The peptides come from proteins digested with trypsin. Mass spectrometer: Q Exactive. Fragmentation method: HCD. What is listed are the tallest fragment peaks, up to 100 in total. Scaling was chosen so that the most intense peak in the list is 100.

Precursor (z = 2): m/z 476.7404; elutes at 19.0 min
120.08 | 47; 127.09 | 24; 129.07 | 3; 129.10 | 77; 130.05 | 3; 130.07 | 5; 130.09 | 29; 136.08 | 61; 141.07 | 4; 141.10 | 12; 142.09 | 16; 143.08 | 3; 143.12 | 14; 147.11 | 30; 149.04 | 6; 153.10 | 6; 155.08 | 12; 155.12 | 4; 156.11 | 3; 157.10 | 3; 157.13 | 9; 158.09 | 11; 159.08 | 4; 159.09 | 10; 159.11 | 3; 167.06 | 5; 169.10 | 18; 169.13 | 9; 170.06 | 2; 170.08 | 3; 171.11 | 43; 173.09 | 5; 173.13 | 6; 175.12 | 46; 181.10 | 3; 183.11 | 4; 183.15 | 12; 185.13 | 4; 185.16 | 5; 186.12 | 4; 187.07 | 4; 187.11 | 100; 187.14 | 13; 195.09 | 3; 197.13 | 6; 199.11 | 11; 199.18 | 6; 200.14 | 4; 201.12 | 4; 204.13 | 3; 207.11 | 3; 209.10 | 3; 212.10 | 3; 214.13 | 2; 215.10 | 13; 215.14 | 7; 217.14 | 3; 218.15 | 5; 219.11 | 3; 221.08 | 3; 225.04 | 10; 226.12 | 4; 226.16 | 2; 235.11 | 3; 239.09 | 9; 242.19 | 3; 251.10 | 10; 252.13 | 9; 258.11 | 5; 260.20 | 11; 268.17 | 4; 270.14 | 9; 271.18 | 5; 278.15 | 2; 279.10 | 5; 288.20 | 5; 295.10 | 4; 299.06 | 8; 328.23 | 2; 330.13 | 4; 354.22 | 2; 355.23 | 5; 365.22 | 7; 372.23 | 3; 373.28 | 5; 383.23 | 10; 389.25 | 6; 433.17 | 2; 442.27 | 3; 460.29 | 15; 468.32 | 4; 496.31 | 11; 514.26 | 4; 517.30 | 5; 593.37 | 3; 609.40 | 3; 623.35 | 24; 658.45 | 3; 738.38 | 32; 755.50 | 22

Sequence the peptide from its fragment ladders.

Precursor (2+) at m/z 476.7404: neutral mass 951.466 Da.

Series: y; read from: C-terminus; start: water plus a proton (19.018):
y1 175.12: +156.10 = R
y2 288.20: +113.08 = L/I
y3 389.25: +101.05 = T
y4 460.29: +71.04 = A
y5 623.35: +163.06 = Y
y6 738.38: +115.03 = D
Remainder from the last y ion to MH+: 214.09 = a gap, perhaps D + V

For the b series, read from the N-terminus and start from a proton (1.007):
b2 215.10: +214.09 = a gap, perhaps D + V
b3 330.13: +115.03 = D

These steps get as far as (214.09 Da)DYATLR, leaving the gaps open. Each L may be isoleucine.

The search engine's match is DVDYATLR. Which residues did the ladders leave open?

214.09 = DV (calculated 214.095)
Whole peptide: calculated 951.466 Da, measured 951.466.

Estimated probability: 99%
Fragment ions:
m/z 136.08: immonium Y
m/z 158.09: y1-NH3
m/z 175.12: y1
m/z 187.11: a2
m/z 215.10: b2
m/z 271.18: y2-NH3
m/z 288.20: y2
m/z 330.13: b3
m/z 372.23: y3-NH3
m/z 389.25: y3
m/z 442.27: y4-H2O
m/z 460.29: y4
m/z 623.35: y5
m/z 738.38: y6